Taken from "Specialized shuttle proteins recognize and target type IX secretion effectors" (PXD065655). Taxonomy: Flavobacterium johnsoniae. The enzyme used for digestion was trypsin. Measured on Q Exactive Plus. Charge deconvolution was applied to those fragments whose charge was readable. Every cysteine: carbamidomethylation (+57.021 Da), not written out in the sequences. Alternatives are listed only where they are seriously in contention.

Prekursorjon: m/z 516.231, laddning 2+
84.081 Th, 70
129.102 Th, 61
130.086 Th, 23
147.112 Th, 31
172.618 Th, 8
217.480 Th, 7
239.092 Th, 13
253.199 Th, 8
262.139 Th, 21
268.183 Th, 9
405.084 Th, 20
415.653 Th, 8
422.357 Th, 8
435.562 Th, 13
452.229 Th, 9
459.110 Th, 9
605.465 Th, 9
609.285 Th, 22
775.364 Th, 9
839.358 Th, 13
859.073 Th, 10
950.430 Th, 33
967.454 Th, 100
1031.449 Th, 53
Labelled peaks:
  147.112 y1 +K
  262.139 y2 +D
  609.285 y5 +PYS
  129.102 y1-H2O
  130.086 y1-NH3
  839.358 y7-CH4SO
  1031.449 precursor
  84.081 K-NH3 immonium
Likeliest peptide: KM[Oxidation]M[Oxidation]PYSDK 90%
Mods: oxidation on M2 and oxidation on M3 | Elemental formula: C43H70N10O15S2 | Theoretical neutral mass: 1030.4464 Da | Share of listed intensity explained: 52% | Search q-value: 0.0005 | Residues the ladder does not order: K1-M3, P4-S6